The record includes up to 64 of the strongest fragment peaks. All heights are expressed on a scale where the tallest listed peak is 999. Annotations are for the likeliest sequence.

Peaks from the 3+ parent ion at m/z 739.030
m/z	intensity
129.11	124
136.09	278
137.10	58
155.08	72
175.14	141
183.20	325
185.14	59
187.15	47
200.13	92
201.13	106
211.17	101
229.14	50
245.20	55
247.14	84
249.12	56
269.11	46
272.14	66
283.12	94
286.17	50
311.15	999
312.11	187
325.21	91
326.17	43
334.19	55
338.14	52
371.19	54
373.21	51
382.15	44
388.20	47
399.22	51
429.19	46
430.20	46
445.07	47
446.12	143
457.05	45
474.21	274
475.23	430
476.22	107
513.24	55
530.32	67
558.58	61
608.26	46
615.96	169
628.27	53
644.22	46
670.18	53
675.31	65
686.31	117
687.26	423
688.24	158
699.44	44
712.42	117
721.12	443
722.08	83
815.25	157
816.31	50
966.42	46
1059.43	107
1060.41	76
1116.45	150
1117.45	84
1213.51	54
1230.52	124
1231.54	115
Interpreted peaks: 136.09 [Imm-Y], 155.08 [a2], 175.14 [y1], 183.20 [b2], 283.12 [a3], 311.15 [b3], 338.14 [y2], 446.12 [a4], 474.21 [b4], 475.23 [y3], 476.22 [y3 isotope], 530.32 [y8^2], 615.96 [y10^2], 644.22 [b6], 670.18 [y5-NH3], 687.26 [y5], 688.24 [y5 isotope], 721.12 [y12^2], 815.25 [y6 or y14^2], 1059.43 [y8], 1060.41 [y8 isotope], 1116.45 [y9], 1117.45 [y9 isotope], 1213.51 [y10-NH3], 1230.52 [y10], 1231.54 [y10 isotope]
Proposed peptide: [Ammonia-loss]-QAQYLGMPINGPFKPDHYR
Reliability: very high, 99%
Molecular formula: C102H147N27O27S; Intensity explained: 67%; Backbone bonds with an ion: 12 of 18; Observed mass: 2214.068 Da

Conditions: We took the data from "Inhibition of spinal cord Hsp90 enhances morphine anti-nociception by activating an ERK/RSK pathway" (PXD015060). Species: Mus musculus. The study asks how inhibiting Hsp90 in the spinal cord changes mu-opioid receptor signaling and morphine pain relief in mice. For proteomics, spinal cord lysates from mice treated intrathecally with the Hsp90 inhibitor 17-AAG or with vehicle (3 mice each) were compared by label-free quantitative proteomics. The sample: material: spinal cord lysate; extract: SDS-PAGE gel slice, in-gel trypsin digest. Measurements were performed with Orbitrap Fusion Lumos as the instrument. Expect fragment mass errors of up to 0.5 m/z.